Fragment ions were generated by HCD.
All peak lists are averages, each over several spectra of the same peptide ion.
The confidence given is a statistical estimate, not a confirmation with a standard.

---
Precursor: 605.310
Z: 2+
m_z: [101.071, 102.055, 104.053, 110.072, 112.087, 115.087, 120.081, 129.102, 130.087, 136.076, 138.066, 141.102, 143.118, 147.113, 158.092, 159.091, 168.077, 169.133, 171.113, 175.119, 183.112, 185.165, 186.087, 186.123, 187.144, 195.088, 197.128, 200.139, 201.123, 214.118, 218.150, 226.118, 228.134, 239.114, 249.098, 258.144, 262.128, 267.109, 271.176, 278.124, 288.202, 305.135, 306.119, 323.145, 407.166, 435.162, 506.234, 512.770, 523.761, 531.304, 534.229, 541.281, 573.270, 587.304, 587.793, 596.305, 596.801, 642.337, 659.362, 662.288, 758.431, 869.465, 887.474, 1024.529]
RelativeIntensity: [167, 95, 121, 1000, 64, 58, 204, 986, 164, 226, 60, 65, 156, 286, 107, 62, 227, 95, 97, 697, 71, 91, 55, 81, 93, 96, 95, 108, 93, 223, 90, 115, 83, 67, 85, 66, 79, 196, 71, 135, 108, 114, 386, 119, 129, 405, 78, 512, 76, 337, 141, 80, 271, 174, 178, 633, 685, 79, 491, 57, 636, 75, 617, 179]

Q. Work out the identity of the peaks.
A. y1 +R at 175.119, y2 +L at 288.202, y4 +GW at 531.304, y5 +Q at 659.362, y6 +V at 758.431, y7 +E at 887.474, y8 +H at 1024.529, y8²⁺ at 512.770, y9²⁺ +G at 541.281, b2 +QG at 186.087, b3 +H at 323.145, y2-NH3 at 271.176, y5-NH3 at 642.337, y7-H2O at 869.465, b2-H2O at 168.077, b3-H2O at 305.135, b3-NH3 at 306.119, b4-NH3 at 435.162, b5-NH3 at 534.229, b6-NH3 at 662.288, a1 at 101.071, a2 at 158.092, parent-H2O²⁺ at 596.305, parent-NH3²⁺ at 596.801, internal GH at 195.088, internal VQ-CO at 200.139, internal VQ at 228.134, internal HE-CO at 239.114, internal HE-H2O at 249.098, internal HE at 267.109, imm(E) at 102.055, imm(H) at 110.072, imm(R-NH3) at 112.087, imm(W) at 159.091

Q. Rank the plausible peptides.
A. QGHEVQGWLR (prob. 0.99)

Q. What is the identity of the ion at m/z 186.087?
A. m/z 186.087 is due to b2, that is, the first 2 residues (QG), charge 1+.

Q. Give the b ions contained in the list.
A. b2 and b3.